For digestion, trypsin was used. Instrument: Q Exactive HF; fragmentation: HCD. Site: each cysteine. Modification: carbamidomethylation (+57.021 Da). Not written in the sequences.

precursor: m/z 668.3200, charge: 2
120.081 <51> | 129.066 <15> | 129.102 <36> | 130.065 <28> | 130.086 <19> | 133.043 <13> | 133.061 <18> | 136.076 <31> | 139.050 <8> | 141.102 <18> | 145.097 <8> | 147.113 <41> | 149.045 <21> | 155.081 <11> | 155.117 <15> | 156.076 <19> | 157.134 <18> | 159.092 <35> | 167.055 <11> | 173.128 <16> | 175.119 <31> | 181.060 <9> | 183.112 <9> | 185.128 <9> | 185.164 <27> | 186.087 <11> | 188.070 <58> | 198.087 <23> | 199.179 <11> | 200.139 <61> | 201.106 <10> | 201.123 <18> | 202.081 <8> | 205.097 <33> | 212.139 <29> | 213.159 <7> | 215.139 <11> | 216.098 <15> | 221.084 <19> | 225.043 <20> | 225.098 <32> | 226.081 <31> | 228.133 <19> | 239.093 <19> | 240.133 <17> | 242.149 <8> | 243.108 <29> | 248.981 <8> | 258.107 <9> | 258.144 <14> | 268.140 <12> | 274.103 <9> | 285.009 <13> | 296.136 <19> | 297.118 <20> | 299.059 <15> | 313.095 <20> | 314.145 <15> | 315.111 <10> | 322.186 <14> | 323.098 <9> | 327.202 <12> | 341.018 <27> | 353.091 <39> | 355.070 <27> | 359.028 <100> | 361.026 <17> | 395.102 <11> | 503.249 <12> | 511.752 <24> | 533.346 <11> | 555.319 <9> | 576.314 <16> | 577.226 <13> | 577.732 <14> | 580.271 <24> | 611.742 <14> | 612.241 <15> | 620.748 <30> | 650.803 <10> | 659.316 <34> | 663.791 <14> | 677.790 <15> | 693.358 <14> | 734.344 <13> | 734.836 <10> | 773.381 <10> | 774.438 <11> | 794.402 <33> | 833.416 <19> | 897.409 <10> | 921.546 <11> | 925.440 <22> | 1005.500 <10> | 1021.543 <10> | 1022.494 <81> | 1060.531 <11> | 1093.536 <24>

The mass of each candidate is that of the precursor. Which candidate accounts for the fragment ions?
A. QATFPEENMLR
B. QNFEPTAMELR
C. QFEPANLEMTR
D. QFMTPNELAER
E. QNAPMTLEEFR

Choose E, QNAPMTLEEFR.

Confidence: 0.99
Ion assignments: 175.119 [y1] | 322.186 [y2] | 580.271 [y4] | 693.358 [y5] | 794.402 [y6] | 925.440 [y7] | 1022.494 [y8] | 511.752 [y8++] | 1093.536 [y9] | 243.108 [b2] | 314.145 [b3] | 225.098 [b2-H2O] | 226.081 [b2-NH3] | 296.136 [b3-H2O] | 297.118 [b3-NH3] | 659.316 [precursor-H2O++] | 120.081 [imm. F]